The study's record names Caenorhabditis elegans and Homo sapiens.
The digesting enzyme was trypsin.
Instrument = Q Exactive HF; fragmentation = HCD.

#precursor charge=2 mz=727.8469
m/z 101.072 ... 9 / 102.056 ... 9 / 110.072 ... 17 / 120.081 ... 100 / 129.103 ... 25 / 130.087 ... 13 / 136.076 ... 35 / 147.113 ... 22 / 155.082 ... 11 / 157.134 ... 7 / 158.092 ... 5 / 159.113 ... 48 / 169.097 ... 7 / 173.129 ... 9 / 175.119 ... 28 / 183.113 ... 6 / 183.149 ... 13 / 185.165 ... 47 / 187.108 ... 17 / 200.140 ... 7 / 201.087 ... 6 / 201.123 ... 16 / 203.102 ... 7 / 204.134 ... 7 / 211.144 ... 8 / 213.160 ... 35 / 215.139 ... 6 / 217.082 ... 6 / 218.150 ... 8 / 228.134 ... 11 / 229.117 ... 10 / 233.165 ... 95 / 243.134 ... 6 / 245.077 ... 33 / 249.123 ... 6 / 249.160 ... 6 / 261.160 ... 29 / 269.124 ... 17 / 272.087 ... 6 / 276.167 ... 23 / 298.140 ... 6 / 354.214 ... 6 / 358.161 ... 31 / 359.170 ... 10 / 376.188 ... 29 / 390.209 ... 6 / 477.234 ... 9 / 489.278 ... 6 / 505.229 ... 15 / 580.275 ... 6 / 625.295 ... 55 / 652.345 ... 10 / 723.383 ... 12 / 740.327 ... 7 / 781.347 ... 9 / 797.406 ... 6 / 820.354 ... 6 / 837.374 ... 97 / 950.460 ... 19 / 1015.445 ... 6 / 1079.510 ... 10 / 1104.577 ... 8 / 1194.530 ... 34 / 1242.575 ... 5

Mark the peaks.
175.119 y1 +R | 276.167 y2 +T | 625.295 y5 +GYE | 740.327 y6 +D | 837.374 y7 +P | 950.460 y8 +L | 1079.510 y9 +E | 1194.530 y10 +D | 261.160 b2 +FI | 376.188 b3 +D | 505.229 b4 +E | 158.092 y1-NH3 | 820.354 y7-NH3 | 233.165 a2 | 477.234 a4 | 183.149 int(LP-CO) | 201.123 int(ID-CO) | 211.144 int(LP) | 215.139 int(EL-CO) | 217.082 int(DE-CO) | 229.117 int(ID) | 243.134 int(EL) | 245.077 int(DE) | 358.161 int(IDE) | 102.056 imm. E | 120.081 imm. F | 136.076 imm. Y

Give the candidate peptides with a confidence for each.
FIDELPDGYETR, probability 0.99

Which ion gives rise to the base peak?
That peak, m/z 120.081, is imm. F: the immonium ion of phenylalanine.

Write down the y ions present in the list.
y1, y2, y5, y6, y7, y8, y9 and y10.

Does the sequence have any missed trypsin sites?
Zero missed sites.